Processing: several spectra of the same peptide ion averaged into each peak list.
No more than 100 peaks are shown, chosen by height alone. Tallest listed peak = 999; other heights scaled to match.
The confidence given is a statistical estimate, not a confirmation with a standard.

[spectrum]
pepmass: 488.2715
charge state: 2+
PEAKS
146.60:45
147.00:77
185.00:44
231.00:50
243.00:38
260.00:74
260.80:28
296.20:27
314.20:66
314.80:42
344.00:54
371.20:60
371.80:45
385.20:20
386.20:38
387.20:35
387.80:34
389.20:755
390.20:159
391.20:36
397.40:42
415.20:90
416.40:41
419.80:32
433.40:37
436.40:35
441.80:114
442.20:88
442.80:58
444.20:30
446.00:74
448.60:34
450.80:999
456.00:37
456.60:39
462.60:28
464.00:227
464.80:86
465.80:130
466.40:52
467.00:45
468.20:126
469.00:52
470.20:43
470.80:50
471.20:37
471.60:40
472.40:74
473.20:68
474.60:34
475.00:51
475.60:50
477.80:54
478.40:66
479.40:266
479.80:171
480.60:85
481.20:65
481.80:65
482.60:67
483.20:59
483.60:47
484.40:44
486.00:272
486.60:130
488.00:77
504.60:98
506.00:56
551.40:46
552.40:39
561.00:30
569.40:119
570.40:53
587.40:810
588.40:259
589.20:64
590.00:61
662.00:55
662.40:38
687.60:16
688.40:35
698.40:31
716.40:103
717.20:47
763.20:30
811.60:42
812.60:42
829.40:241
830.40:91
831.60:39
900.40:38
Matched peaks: y2 +AG (147.00), y4 +EI (389.20), y7 +TAT (662.40), b3 +LVT (314.20), b4 +T (415.20), b6 +AT (587.40), b7 +E (716.40), b8 +I (829.40), b9 +A (900.40), y4-H2O (371.20), b3-H2O (296.20), b5-H2O (468.20), b6-H2O (569.40), b7-H2O (698.40), parent-H2O^2+ (479.40), y4 M+1 (390.20), b6-H2O M+1 (570.40), b6 M+1 (588.40), b8 M+1 (830.40)
Shortlist:
1) LVTTATEIAG (99%)
Formula: C42H74N10O16; Calculated monoisotopic mass: 974.5284 Da; Bond coverage: 6 of 9

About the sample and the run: The sample originates from Danio rerio. The technique used to fragment the peptides was CID. MS2 resolution: low (0.5 m/z tolerance).